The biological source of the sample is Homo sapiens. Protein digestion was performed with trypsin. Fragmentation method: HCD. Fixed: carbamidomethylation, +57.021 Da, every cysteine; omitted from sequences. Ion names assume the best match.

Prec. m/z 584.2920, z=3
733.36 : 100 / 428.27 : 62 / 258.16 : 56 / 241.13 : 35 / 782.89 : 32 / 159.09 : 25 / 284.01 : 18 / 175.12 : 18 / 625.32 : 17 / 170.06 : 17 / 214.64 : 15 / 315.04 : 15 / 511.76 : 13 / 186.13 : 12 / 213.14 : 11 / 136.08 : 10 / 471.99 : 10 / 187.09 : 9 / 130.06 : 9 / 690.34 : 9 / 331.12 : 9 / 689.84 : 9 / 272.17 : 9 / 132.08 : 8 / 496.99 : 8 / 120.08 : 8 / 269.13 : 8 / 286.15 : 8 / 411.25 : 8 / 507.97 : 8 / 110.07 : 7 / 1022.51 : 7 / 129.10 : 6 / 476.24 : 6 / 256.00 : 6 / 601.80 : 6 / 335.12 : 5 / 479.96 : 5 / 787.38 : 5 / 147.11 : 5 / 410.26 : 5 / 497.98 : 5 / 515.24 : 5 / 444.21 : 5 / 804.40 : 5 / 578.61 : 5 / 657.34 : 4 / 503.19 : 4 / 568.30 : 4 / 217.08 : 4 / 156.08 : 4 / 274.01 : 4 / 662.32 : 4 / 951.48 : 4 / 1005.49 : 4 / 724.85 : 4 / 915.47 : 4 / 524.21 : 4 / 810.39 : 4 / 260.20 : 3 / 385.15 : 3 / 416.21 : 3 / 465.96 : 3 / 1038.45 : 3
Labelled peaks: [(175.12, "y1 +R"), (428.27, "y3 +PR"), (214.64, "y3^2+"), (657.34, "y6 +GGD"), (804.40, "y7 +F"), (951.48, "y8 +F"), (476.24, "y8^2+"), (1022.51, "y9 +A"), (511.76, "y9^2+"), (568.30, "y10^2+ +I"), (625.32, "y11^2+ +N"), (689.84, "y12^2+ +E"), (733.36, "y13^2+ +S"), (782.89, "y14^2+ +V"), (286.15, "b2 +WV"), (410.26, "y3-H2O"), (411.25, "y3-NH3"), (787.38, "y7-NH3"), (1005.49, "y9-NH3"), (724.85, "y13-NH3^2+"), (258.16, "a2"), (217.08, "int(SE)"), (331.12, "int(SEN)"), (444.21, "int(SENI)"), (120.08, "imm(F)"), (159.09, "imm(W)"), (690.34, "y12^2+ isotope")]
Top hit: WVSENIAFFGGDPRR
Conf.: 99%
Molecular formula: C80H115N23O22
Calculated mass: 1749.8587 Da
Precursor mass error: -2.6 ppm
Backbone bonds with an ion: 11 of 14
Protein's organism: Homo sapiens